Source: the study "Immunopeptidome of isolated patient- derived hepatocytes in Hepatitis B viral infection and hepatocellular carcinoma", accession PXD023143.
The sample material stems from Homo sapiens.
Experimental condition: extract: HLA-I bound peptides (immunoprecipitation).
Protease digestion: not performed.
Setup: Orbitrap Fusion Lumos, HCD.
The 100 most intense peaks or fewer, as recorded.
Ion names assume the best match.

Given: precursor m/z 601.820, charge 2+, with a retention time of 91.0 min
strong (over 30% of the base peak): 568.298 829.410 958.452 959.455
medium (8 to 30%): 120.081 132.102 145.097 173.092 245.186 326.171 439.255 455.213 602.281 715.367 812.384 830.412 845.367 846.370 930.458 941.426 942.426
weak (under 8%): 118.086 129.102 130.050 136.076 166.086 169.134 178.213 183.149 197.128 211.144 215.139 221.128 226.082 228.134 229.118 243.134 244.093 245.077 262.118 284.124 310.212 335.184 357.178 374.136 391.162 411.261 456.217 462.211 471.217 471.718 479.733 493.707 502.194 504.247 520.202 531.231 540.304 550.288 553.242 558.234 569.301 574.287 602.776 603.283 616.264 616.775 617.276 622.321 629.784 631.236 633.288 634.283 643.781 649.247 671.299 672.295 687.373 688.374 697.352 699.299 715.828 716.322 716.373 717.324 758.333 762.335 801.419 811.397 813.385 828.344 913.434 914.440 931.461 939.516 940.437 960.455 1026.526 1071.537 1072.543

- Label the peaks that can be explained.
  y1 (132.102); y2 (245.186); b2 (211.144); b3 (310.212); b4 (439.255); b5 (568.298); b6 (715.367); b7 (829.410); b8 (958.452); b9 (1071.537); b5-18 (550.288); b6-18 (697.352); b7-18 (811.397); b7-17 (812.384); b8-18 (940.437); b8-17 (941.426); a2 (183.149); a4 (411.261); a5 (540.304); a6 (687.373); a7 (801.419); a8 (930.458); int(PV-28) (169.134); int(PV) (197.128); int(EL-28) (215.139); int(NE-18) (226.082); int(VE) (229.118); int(EL) (243.134); int(NE) (244.093); int(FN) (262.118); int(PVE) (326.171); int(NEL) (357.178); int(EFN) (391.162); int(PVEE) (455.213); int(FNEL) (504.247); int(EEFN) (520.202); int(PVEEF) (602.281); int(PVEEFN) (716.322); imm F (120.081); int(PVEE) iso1 (456.217); b5 iso1 (569.301); int(PVEEF) iso1 (603.283); a6 iso1 (688.374); b6 iso1 (716.373); int(PVEEFN) iso1 (717.324); b7-17 iso1 (813.385); b7 iso1 (830.412); a8 iso1 (931.461); b8-17 iso1 (942.426); b8 iso1 (959.455); b8 iso2 (960.455); b9 iso1 (1072.543)

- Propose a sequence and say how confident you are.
  LPVEEFNELL
Confidence in the match: good, 95%

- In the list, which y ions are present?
  y1 and y2.

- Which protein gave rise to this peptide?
  Endoplasmic reticulum membrane sensor NFE2L1 (NFE2L1, Q14494), residues 633 to 642.

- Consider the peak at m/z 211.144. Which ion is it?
  The signal at m/z 211.144 corresponds to b2, namely the first 2 residues (LP), charge 1+.